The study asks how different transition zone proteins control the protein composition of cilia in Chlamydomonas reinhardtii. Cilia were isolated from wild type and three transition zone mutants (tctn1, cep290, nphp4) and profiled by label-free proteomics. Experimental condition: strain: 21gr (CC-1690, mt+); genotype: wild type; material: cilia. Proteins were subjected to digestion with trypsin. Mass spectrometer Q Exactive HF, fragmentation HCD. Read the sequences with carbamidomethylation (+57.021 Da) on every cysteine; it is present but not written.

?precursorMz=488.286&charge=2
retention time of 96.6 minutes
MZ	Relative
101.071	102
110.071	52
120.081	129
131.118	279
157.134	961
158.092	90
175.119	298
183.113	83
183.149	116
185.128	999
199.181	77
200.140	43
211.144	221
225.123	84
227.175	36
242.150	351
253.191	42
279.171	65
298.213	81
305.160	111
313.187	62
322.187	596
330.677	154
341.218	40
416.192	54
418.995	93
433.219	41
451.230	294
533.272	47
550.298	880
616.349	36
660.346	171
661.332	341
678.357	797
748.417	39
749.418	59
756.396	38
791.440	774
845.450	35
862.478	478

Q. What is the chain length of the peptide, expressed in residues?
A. The peptide is 8 residues long.

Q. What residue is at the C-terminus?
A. R = arginine.

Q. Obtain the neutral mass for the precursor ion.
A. In daltons, 974.557, from (m/z − 1.00728) × 2.

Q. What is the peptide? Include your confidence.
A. LALQVEFR (firm, 99%)

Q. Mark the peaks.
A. 185.128: b_2; 157.134: a_2; 550.298: y_4; 678.357: y_5; 791.440: y_6; 322.187: y_2; 862.478: y_7; 242.150: int. LQ; 661.332: y_5-NH3; 175.119: y_1; 451.230: y_3; 660.346: y_5-H2O; 330.677: y_5-H2O++; 120.081: immonium F; 305.160: y_2-NH3; 101.071: immonium Q; 158.092: y_1-NH3; 298.213: b_3; 313.187: int. ALQ; 533.272: y_4-NH3; 433.219: y_3-H2O; 341.218: int. LQV; 845.450: y_7-NH3

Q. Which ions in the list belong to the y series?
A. y1, y2, y3, y4, y5, y6 and y7.